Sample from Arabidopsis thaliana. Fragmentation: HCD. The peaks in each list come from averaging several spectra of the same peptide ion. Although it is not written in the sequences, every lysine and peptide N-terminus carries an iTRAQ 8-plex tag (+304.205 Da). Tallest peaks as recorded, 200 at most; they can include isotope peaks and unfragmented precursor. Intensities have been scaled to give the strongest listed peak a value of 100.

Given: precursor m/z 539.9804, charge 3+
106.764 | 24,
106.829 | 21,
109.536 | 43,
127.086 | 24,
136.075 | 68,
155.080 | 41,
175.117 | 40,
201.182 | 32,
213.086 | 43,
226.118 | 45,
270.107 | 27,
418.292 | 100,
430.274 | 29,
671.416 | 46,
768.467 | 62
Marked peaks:
175.117 y1
430.274 y4
671.416 y7
768.467 y8
418.292 b1
127.086 int(GP-CO)
155.080 int(GP)
213.086 int(PD)
226.118 int(PGA)
270.107 int(GPD)
136.075 immonium Y
Best hit: LYGPDPGALAALR, 90%
PTMs: only the fixed ones | Elemental formula: C67[13C]7H120N19[15N]O20 | Intensity explained: 81% | Protein match: Glucan endo-1,3-beta-glucosidase, acidic isoform (BG2, P33157) | Location: 63-75 | Taxon: Arabidopsis thaliana | Residues whose order the peaks leave open: Y2-D5, G7-L9, A10-L12